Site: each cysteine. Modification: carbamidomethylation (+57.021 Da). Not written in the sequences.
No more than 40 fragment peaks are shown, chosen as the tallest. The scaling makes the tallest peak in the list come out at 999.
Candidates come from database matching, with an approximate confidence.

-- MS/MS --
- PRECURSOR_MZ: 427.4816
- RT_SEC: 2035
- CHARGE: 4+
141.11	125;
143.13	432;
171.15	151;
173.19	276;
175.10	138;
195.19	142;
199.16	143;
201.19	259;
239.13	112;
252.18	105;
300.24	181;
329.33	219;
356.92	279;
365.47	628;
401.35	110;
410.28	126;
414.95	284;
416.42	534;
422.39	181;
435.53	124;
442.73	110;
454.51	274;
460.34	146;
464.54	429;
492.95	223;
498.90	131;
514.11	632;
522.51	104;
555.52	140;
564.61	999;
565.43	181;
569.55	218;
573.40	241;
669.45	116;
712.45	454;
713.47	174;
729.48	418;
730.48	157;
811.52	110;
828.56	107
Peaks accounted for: y1 +R 175.10, y6 729.48, y6++ 365.47, y7 +V 828.56, y7++ 414.95, y8++ +V 464.54, y9++ +V 514.11, y10++ +T 564.61, y14+++ 498.90, y15+++ +A 522.51, b2 +AA 143.13, y6-NH3 712.45, y7-NH3 811.52, y3 or b4 329.33, y13+++ or b14+++ 460.34, b15+++ or y14-H2O+++ 492.95, y6-NH3 iso1 713.47, y6 iso1 730.48
Leading candidate: AAADGGHTVVVPFRPGR
Confidence: secure, 99%
Next best: none close
Modified residues: none; Monoisotopic mass: 1705.9012 Da; Mass error: -2.3 ppm; Share of listed intensity explained: 58%; Bonds covered: 8 of 16; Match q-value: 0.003; Residues whose order the peaks leave open: D4-H7, P12-G16

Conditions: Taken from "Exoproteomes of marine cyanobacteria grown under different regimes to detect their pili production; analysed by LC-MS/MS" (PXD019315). Organism(s): Synechococcus sp. Culture supernatants filtered (0.22 µm) and TCA-precipitated; cell pellets in LDS buffer; short SDS-PAGE, in-gel trypsin digestion; nanoLC (Ultimate 3000) Orbitrap Fusion MS/MS; MaxQuant LFQ. The sample: strain: WH7803; genotype: wild type; medium: ASW medium. enzyme=trypsin. Acquisition details: instrument Orbitrap Fusion, fragmentation HCD. Fragment m/z values are accurate only to about 0.5.